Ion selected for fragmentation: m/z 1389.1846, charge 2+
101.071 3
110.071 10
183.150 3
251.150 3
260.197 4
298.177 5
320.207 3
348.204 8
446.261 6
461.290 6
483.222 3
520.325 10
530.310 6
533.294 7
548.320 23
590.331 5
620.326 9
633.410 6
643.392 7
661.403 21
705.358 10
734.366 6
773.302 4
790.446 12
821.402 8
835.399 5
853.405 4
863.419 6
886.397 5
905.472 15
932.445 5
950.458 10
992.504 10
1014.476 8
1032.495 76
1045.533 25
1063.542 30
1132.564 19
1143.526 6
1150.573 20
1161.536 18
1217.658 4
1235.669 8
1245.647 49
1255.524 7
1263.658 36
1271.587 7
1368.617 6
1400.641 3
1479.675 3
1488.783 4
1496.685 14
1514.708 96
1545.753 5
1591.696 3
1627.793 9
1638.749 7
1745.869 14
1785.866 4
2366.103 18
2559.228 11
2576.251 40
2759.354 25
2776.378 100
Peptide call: SLPLHIEDSASLPQQEPNSNSSGEIK, confident, 99%
PTMs: none; Calculated monoisotopic mass: 2776.3515 Da; Explained intensity: 70%; Bond coverage: 17 of 25; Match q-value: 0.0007; Source protein: SH3 domain-containing protein 1 (SH3P1, Q9C865); Protein positions: 267-292
Assignments:
- y14, 1514.71
- y10, 1032.50
- b12-H2O, 1245.65
- b12, 1263.66
- b10, 1063.54
- b10-H2O, 1045.53
- b5, 548.32
- b6, 661.40
- b11, 1150.57
- b11-H2O, 1132.56
- y11, 1161.54
- b8, 905.47
- y14-H2O, 1496.69
- b16, 1745.87
- b7, 790.45
- y24-H2O, 2559.23
- internal PLHIED, 705.36
- b9, 992.50
- a5, 520.33
- H immonium, 110.07
- y6, 620.33
- y15, 1627.79
- y8, 821.40
- internal PLH, 348.20
- a12, 1235.67
- y5, 533.29
- y12-H2O, 1271.59
- b6-H2O, 643.39
- b5-H2O, 530.31
- y11-H2O, 1143.53
- a6, 633.41
- internal LPLH, 461.29
- y4, 446.26
- y7, 734.37
- internal PLHIE, 590.33
- b3, 298.18
- y2, 260.20
- y17, 1785.87
- internal PQQE, 483.22
- Q immonium, 101.07
- internal LH, 251.15
- y13-NH3, 1400.64

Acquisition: The origin of the sample is Arabidopsis thaliana. Recorded for this sample: extract: anti-GFP immunoprecipitation. Enzyme: trypsin. These spectra were measured on Orbitrap Exploris 480.